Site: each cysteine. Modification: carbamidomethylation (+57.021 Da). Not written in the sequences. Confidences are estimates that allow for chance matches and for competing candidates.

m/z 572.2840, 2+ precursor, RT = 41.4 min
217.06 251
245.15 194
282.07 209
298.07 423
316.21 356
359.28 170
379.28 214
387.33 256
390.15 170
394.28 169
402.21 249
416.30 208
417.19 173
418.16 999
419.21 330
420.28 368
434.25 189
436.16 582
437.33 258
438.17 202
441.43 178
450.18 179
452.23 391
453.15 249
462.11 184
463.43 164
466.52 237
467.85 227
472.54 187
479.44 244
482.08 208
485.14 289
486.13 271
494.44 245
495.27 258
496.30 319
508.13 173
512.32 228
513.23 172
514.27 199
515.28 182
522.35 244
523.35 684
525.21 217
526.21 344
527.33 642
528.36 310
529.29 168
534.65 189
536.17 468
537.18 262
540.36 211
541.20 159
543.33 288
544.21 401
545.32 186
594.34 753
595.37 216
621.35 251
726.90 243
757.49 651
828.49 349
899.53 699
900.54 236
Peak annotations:
379.28,y(3)+ +GFR
523.35,y(5)+ +GS
594.34,y(6)+ +A
757.49,y(7)+ +Y
828.49,y(8)+ +A
899.53,y(9)+ +A
245.15,b(2)+ +ML
316.21,b(3)+ +A
387.33,b(4)+ +A
621.35,b(6)+ +YA
359.28,a(4)+
595.37,y(6)+ iso1
900.54,y(9)+ iso1
Matches: {"MLAAYAGSGFR": 0.99}
Molecular formula: C51H78N14O14S; Share of listed intensity explained: 27%; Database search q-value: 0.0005; Source protein: Haloacid dehalogenase-like hydrolase (TCDM_08376, V5D8D2); Protein's organism: Trypanosoma cruzi

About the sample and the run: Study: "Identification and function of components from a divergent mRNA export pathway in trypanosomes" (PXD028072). Biological source: Trypanosoma cruzi Dm28c. Sample details: strain: Dm28c; genotype: wild type. Digestion was done with trypsin. MS instrument: LTQ Orbitrap XL ETD. Expect fragment mass errors of up to 0.5 m/z.